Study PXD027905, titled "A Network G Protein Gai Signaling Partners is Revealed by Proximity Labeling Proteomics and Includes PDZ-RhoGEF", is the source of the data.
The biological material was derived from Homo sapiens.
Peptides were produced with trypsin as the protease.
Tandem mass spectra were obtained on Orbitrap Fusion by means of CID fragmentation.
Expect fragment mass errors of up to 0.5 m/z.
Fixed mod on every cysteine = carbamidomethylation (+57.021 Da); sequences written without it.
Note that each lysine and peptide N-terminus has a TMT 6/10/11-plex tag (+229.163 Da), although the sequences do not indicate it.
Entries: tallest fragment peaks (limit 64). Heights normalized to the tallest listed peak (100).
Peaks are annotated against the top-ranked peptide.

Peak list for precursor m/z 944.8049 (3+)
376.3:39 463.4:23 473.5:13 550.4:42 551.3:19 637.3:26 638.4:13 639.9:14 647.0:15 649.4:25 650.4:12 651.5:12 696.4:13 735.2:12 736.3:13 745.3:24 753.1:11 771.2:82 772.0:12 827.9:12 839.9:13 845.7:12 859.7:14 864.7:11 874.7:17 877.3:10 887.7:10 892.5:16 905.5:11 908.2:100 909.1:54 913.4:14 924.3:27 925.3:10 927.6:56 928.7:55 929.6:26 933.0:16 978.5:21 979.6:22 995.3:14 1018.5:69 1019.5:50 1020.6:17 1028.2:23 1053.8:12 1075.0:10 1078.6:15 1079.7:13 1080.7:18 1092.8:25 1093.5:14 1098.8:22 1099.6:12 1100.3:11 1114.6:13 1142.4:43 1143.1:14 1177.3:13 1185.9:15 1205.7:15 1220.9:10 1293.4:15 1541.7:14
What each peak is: 376.3 y1, 463.4 y2, 550.4 y3, 551.3 y3 isotope, 647.0 y10(2+), 649.4 y4, 650.4 y4 isotope, 696.4 y11(2+), 771.2 b12(2+), 927.6 b15(2+), 978.5 y7, 1078.6 y18-18(2+), 1092.8 b18(2+), 1142.4 b19(2+), 1143.1 y19-18(2+), 1185.9 b20(2+), 1205.7 y9
Call: TAQETSTMTM(ox)NVSQVDDVVSSK, 75%; TAQETSTM(ox)TMNVSQVDDVVSSK, 15%
These differ only in where the modification sits.
Protein's organism: Homo sapiens